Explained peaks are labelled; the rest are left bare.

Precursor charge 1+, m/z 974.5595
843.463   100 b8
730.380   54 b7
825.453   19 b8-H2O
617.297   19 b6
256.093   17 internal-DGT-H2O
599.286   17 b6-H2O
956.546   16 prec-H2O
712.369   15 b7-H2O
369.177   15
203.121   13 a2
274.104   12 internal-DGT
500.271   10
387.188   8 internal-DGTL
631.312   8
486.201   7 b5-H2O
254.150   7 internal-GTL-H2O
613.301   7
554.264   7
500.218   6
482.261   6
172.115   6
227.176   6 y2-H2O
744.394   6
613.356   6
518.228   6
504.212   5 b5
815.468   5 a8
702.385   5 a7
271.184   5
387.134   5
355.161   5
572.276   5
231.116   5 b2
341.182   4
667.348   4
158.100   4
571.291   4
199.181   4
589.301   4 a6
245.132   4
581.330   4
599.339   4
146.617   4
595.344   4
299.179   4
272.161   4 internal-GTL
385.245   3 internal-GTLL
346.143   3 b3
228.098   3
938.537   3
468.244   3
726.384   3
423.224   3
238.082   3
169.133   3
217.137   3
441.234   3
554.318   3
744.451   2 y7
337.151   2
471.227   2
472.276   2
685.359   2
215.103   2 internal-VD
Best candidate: MVDGTLLLL (secure, 99%)
PTMs: none
Monoisotopic mass: 973.5518 Da
Precursor error: +0.4 ppm
Explained intensity: 65%
Backbone bonds with an ion: 6 of 8
Taxon: Homo sapiens
Neutral mass: 973.552 Da

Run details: This sample is of Homo sapiens origin. Recorded for this sample: run type: fraction series; strain: SK-N-MC expressing HLA-A*02:01; material: cells; health: Ewing sarcoma; treatment: untreated; extract: HLA class I peptides (bb7.2 immunoprecipitation); fraction: 2. No protease digestion was performed before the peptides were measured. The experiment used Orbitrap Fusion as its mass spectrometer.